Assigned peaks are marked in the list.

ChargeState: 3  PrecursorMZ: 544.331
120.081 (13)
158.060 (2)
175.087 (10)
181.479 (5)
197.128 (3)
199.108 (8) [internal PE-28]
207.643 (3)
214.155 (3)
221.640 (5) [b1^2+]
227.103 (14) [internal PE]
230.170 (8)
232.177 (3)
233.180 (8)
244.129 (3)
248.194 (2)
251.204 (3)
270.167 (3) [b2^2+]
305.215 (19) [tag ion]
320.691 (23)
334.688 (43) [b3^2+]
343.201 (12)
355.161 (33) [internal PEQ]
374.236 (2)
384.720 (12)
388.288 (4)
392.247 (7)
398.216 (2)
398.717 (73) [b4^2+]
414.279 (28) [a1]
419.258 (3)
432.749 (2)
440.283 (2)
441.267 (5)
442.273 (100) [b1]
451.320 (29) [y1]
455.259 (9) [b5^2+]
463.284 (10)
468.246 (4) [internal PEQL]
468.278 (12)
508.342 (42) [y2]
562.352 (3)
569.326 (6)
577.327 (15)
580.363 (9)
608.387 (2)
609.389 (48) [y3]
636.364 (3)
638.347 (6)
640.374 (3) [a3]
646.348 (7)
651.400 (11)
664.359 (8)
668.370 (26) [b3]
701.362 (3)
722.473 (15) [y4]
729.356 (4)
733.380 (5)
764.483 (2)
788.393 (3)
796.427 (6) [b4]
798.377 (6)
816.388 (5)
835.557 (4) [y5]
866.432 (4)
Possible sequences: {"(+304.21)-HPEQLITGK(+304.21)": "99%"}
Mods: a TMTpro tag on the N-terminus and a TMTpro tag on K9
Elemental formula: C61[13C]14H125N15[15N]4O20
Theoretical neutral mass: 1629.9699 Da
Matched intensity: 66%
Bonds covered: 8 of 8
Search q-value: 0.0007
Precursor neutral mass: 1629.971 Da
Termini: one end was not made by the enzyme
Residues whose order the peaks leave open: none

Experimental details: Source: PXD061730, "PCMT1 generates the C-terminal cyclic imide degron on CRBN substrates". The study covers Homo sapiens and Mus musculus. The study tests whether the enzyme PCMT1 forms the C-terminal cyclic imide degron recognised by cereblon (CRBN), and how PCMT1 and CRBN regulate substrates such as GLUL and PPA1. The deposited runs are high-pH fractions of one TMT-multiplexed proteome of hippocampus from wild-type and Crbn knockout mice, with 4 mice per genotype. Sample details: run type: fraction series; material: hippocampus; tmt channels: wild type and Crbn knockout mice (4 each); fraction: 14. Enzyme: trypsin. Mass spectrometer Orbitrap Eclipse, fragmentation HCD.